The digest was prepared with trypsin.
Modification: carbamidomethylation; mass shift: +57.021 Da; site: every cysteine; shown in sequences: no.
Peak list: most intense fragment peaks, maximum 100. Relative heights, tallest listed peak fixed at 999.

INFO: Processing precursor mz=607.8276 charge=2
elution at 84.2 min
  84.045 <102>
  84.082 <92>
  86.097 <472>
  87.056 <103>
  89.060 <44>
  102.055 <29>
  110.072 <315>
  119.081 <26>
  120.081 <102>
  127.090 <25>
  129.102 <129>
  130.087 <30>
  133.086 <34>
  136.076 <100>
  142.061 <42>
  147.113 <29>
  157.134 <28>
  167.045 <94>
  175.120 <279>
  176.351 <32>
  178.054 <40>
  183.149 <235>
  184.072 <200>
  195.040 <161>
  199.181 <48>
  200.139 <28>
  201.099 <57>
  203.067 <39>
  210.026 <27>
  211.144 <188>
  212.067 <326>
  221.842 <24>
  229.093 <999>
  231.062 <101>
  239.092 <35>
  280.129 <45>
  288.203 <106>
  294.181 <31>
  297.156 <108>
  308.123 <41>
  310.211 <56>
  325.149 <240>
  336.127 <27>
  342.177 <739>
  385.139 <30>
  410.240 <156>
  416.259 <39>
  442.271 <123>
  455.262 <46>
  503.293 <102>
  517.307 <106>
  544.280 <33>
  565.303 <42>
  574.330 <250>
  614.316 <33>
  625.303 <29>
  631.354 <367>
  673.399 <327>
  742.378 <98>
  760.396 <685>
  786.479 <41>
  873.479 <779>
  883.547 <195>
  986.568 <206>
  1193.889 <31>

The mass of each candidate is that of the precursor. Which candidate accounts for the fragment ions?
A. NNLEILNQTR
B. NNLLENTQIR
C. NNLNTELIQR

Answer: B

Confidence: 0.99
Ions assigned: 84.045 is imm E-H2O, 86.097 is imm L/I, 87.056 is a_1, 102.055 is imm E, 175.120 is y_1, 201.099 is a_2, 212.067 is b_2-NH3, 229.093 is b_2, 288.203 is y_2, 325.149 is b_3-NH3, 342.177 is b_3, 416.259 is y_3, 455.262 is b_4, 517.307 is y_4, 631.354 is y_5, 742.378 is y_6-H2O, 760.396 is y_6, 873.479 is y_7, 986.568 is y_8